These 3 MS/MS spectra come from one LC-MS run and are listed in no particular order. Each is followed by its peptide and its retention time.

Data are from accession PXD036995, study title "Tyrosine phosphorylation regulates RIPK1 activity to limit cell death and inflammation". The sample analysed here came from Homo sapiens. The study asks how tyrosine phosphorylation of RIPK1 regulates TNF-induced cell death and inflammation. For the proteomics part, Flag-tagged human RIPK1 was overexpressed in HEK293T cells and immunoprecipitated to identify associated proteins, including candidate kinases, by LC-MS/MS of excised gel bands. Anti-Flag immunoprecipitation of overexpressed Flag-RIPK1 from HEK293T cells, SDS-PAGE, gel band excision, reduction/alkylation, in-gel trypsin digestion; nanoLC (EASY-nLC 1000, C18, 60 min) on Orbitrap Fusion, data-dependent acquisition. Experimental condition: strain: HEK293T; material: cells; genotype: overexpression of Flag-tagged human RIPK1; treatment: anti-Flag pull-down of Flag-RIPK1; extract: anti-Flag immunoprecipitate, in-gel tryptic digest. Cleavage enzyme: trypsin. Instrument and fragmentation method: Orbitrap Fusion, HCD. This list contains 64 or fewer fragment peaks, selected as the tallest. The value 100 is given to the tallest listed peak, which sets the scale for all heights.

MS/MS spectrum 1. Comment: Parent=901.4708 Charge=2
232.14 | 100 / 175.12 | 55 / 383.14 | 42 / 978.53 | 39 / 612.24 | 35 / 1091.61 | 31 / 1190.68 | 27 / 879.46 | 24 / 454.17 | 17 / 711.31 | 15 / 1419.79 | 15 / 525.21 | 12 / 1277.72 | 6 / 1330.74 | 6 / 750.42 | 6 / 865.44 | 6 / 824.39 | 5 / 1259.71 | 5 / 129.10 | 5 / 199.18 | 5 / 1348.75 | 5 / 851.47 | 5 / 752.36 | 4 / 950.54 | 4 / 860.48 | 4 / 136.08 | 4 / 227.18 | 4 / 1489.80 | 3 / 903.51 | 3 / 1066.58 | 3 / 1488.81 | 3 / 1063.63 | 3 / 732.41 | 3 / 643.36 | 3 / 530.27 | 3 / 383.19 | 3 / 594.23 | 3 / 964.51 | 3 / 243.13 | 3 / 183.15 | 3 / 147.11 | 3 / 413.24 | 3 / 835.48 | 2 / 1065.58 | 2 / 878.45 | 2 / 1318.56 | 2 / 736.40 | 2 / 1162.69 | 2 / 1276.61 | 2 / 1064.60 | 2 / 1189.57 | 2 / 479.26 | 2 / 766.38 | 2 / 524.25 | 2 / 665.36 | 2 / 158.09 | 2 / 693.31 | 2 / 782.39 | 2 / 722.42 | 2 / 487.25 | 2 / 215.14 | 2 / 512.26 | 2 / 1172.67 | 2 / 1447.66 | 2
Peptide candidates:
* LIEGLSHEVIVSAAC(triox)GR: 90%
Matched peaks:
158.09: y1-NH3
175.12: y1
199.18: a2
215.14: internal IE-CO
227.18: b2
232.14: y2
243.13: internal IE
383.14: y3
413.24: b4
454.17: y4
479.26: internal HEVI
525.21: y5
612.24: y6
693.31: y7-H2O
711.31: y7
722.42: a7
732.41: b7-H2O
750.42: b7
824.39: y8
851.47: a8
879.46: b8
978.53: b9
1091.61: b10
1162.69: a11
1172.67: b11-H2O
1189.57: y11
1190.68: b11
1259.71: b12-H2O
1276.61: y12
1277.72: b12
1330.74: b13-H2O
1348.75: b13
1419.79: b14
Recorded at 60.8 min

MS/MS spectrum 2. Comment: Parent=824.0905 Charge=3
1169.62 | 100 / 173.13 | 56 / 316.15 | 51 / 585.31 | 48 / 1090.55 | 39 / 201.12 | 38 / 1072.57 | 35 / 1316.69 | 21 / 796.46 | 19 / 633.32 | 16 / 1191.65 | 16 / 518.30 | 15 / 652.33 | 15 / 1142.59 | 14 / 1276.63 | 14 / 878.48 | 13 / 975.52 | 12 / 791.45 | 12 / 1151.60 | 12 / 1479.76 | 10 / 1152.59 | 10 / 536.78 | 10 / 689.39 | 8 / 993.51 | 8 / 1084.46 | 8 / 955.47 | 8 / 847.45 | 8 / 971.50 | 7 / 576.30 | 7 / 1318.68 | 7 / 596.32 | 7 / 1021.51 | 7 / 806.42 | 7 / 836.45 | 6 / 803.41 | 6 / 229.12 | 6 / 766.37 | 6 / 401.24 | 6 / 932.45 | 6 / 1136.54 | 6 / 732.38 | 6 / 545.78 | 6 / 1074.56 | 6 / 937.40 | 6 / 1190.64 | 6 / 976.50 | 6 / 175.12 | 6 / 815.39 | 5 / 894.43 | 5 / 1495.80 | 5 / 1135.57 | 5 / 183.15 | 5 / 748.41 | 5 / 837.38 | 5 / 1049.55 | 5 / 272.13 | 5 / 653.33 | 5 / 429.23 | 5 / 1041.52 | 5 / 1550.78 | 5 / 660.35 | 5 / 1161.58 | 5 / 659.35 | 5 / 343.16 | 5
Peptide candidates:
* SLDITTSTTAYFPPGATLN(deam)NKEK: 98%
Matched peaks:
173.13: a2
201.12: b2
229.12: internal LD
316.15: b3
343.16: internal LN(deam)N
401.24: a4
429.23: b4
518.30: y4
536.78: y10++
576.30: y11-H2O++
585.31: y11++
633.32: y5
975.52: y9
1021.51: y19++
1072.57: y10
1135.57: y21++
1136.54: b11-H2O
1151.60: y11-H2O
1152.59: y11-NH3
1169.62: y11
1316.69: y12
1479.76: y13
1550.78: y14
Recorded at 68.4 min

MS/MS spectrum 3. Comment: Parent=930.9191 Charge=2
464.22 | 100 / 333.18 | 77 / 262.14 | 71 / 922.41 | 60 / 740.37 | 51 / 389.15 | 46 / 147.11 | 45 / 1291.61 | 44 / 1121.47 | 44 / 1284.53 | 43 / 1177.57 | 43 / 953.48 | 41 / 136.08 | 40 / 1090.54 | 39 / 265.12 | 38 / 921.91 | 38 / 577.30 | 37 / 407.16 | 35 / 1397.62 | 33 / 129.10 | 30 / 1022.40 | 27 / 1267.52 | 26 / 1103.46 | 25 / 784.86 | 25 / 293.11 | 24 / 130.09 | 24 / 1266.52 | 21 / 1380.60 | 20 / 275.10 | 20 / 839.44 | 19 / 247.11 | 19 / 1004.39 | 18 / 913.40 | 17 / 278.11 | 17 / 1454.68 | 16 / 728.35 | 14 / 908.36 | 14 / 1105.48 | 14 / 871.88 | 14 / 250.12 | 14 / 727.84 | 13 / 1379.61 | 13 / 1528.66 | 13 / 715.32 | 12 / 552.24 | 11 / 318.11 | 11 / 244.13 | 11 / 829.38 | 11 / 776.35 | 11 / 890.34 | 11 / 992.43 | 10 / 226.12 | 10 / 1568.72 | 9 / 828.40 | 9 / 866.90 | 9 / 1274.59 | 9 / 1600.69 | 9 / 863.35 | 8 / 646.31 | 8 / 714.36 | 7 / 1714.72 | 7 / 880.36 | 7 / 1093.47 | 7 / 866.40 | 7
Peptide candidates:
* EYNYNSHNVYIMADK: 99%
Matched peaks:
129.10: y1-H2O
130.09: y1-NH3
136.08: Y immonium
147.11: y1
244.13: y2-H2O
250.12: internal YN-CO
262.14: y2
265.12: a2
275.10: b2-H2O
278.11: internal YN
293.11: b2
318.11: internal MAD
333.18: y3
389.15: b3-H2O
407.16: b3
464.22: y4
577.30: y5
646.31: y11++
727.84: y12++
728.35: y12++ iso1
740.37: y6
776.35: y13-NH3++
784.86: y13++
839.44: y7
866.40: y14++
866.90: y14++ iso1
880.36: a7
890.34: b7-H2O
908.36: b7
921.91: p-H2O++
922.41: p-NH3++
953.48: y8
1004.39: b8-H2O
1022.40: b8
1090.54: y9
1093.47: a9
1103.46: b9-H2O
1121.47: b9
1177.57: y10
1266.52: b10-H2O
1267.52: b10-NH3
1274.59: y11-NH3
1284.53: b10
1291.61: y11
1379.61: b11-H2O
1380.60: b11-H2O iso1
1397.62: b11
1454.68: y12
1528.66: b12
1568.72: y13
1714.72: b14
Recorded at 47.9 min